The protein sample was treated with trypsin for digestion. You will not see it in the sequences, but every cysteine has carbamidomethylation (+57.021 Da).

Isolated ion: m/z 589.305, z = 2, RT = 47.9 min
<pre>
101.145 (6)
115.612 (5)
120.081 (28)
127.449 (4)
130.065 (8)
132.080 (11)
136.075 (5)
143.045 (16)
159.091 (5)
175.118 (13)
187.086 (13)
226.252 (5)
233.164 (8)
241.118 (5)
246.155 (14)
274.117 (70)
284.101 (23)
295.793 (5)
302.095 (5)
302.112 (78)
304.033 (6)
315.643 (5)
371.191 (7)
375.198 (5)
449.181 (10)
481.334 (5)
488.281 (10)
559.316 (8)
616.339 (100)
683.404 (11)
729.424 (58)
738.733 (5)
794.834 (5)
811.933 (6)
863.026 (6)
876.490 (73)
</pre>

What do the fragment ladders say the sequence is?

The precursor ion (m/z 589.305, charge 2+) has a neutral mass of 1176.595 Da.

Take water plus a proton (19.018) as the start and read the y series from the C-terminus:
y1 175.118: +156.100 = R
y3 375.198: +200.080 = perhaps A + E (order unknown)
y4 488.281: +113.083 = L/I
y5 559.316: +71.035 = A
y6 616.339: +57.023 = G
y7 729.424: +113.085 = L/I
y8 876.490: +147.066 = F
Subtracting the last y ion from MH+: 301.11 = perhaps D + W (order unknown)

The b ions, taken from the N-terminus, build up from a proton (1.007):
b2 302.112: +301.105 = perhaps D + W (order unknown)
b3 449.181: +147.069 = F

Sequence with mass gaps: <301.105>FLGAL<200.080>R. L = Leu or Ile.

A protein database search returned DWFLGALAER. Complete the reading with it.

The gap of 301.105 is DW, calculated 301.106.
The gap of 200.080 is AE, calculated 200.080.
Whole peptide: calculated 1176.593 Da, measured 1176.595.

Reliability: secure
Matched peaks: 616.339 [y6] | 302.112 [b2] | 876.490 [y8] | 274.117 [a2] | 729.424 [y7] | 120.081 [imm F] | 284.101 [b2-H2O] | 175.118 [y1] | 488.281 [y4] | 449.181 [b3] | 559.316 [y5] | 375.198 [y3] | 159.091 [imm W]